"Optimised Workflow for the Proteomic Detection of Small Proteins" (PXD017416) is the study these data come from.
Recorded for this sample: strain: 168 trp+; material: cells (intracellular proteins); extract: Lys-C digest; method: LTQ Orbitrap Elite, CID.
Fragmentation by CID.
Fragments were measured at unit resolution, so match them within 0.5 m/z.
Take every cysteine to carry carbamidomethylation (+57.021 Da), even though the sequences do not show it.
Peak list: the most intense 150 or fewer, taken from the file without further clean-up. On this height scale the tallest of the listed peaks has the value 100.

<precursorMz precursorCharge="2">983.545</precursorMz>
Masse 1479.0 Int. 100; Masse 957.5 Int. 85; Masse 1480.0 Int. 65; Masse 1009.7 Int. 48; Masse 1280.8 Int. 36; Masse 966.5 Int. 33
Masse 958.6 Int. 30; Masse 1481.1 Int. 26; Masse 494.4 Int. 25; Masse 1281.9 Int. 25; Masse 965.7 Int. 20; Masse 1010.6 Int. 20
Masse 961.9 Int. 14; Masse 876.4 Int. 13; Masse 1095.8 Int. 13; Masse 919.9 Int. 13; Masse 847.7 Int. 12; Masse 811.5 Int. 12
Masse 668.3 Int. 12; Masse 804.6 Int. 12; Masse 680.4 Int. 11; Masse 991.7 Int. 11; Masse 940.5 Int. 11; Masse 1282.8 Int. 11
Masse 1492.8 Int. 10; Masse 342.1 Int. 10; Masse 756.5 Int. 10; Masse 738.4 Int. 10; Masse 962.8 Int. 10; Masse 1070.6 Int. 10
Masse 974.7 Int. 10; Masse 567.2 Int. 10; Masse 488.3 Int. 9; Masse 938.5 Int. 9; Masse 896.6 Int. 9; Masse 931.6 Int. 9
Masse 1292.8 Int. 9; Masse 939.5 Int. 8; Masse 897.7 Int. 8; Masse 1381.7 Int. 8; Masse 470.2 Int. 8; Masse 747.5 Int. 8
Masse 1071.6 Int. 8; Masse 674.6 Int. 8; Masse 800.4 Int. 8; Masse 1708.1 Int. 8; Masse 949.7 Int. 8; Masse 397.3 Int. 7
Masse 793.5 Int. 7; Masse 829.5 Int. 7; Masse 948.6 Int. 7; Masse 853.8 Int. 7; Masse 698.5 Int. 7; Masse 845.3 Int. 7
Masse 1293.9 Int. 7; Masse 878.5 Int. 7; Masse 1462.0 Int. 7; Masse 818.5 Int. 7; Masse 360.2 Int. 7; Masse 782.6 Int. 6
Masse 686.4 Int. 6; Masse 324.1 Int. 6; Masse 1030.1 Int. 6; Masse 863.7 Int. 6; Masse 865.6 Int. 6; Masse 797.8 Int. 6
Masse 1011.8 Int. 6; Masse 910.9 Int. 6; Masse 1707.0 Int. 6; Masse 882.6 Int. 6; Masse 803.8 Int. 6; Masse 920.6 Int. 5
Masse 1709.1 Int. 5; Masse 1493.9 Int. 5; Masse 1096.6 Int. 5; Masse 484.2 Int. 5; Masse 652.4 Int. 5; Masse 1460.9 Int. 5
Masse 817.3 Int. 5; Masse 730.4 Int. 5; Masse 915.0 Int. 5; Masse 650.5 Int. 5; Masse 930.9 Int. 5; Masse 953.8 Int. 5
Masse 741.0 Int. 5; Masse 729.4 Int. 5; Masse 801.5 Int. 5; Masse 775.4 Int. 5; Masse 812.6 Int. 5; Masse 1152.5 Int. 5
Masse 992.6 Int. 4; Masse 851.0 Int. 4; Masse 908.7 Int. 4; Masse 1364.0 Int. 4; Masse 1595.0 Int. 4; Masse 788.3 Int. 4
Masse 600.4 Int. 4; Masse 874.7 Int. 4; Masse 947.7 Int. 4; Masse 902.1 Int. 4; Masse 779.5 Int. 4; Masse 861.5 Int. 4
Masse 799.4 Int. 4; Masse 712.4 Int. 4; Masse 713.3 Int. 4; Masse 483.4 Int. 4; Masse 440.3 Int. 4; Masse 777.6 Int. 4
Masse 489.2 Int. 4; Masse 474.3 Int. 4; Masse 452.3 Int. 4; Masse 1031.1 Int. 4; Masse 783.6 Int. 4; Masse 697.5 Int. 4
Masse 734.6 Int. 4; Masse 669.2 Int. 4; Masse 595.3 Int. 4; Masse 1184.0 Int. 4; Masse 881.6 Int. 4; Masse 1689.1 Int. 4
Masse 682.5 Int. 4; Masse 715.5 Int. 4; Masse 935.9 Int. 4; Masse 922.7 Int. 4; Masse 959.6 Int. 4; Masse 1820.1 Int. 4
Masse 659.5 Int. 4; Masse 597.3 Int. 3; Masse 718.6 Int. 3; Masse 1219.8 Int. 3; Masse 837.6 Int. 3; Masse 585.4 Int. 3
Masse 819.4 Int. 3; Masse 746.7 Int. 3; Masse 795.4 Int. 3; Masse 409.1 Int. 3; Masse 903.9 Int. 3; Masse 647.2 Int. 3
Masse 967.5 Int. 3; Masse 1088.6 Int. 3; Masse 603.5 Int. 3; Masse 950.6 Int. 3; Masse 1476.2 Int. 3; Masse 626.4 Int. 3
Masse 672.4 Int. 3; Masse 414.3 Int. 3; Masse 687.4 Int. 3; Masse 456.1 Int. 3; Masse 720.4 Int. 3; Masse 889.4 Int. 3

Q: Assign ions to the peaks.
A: 474.3 = y4; 603.5 = y5 +E; 674.6 = y6 +A; 957.5 = y9 +PGE; 1070.6 = y10 +L; 1280.8 = y12 +PL; 1381.7 = y13 +T; 1479.0 = y14 +P; 847.7 = y16^2 +SK; 876.4 = y17^2 +G; 360.2 = b5; 488.3 = b6 +K; 686.4 = b8 +PT; 896.6 = b10 +PL; 1009.7 = b11 +L; 1292.8 = b14 +PGE; 1492.8 = b16 +AE; 1707.0 = b18 +TI; 1460.9 = y14-H2O; 342.1 = b5-H2O; 470.2 = b6-H2O; 567.2 = b7-H2O; 668.3 = b8-H2O; 878.5 = b10-H2O; 991.7 = b11-H2O; 974.7 = parent-H2O^2; 489.2 = b6+i; 669.2 = b8-H2O+i; 687.4 = b8+i; 958.6 = y9+i; 1010.6 = b11+i; 1071.6 = y10+i; 1281.9 = y12+i; 1293.9 = b14+i; 1480.0 = y14+i; 1493.9 = b16+i

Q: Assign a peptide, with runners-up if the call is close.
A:
1) AGSGSKPTPLLPGEAETILK 0.99